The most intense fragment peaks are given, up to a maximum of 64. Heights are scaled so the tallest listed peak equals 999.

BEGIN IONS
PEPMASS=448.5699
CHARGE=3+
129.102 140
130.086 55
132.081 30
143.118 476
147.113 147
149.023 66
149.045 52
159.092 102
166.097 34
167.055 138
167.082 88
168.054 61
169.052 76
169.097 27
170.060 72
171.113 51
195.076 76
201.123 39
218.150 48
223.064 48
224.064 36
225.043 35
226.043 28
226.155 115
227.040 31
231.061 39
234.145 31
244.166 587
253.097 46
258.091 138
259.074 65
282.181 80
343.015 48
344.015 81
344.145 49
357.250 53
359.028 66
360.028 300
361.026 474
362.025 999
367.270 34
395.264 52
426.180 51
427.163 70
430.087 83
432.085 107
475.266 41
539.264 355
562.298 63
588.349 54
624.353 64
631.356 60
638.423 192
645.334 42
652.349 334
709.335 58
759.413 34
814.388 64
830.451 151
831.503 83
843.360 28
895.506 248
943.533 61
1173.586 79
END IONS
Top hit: GIDDIAQHYLAK 0.99
Theoretical neutral mass: 1342.6881 Da; Error: -0.2 ppm; Observed mass: 1342.688 Da; Order taken from the database: G1-I2, H8-L10
Interpreted peaks: 129.10 = y1-H2O | 130.09 = y1-NH3 | 143.12 = a2 | 147.11 = y1 | 171.11 = b2 | 201.12 = y2-NH3 | 218.15 = y2 | 631.36 = y5 | 759.41 = y6 | 830.45 = y7 | 943.53 = y8 | 1173.59 = y10

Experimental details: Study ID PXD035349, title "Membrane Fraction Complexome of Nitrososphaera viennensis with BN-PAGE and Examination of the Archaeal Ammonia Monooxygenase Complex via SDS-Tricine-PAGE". The sample analysed here came from Nitrososphaera viennensis EN76. Sample conditions: strain: EN76; material: membrane fraction; medium: freshwater medium with ammonium chloride and pyruvate; setting: continuous bioreactor culture; extract: n-dodecyl-beta-D-maltoside solubilised membrane proteins, gel bands. Digestion protease: trypsin. The instrument in this experiment was Q Exactive HF. Charge deconvolution was applied to those fragments whose charge was readable.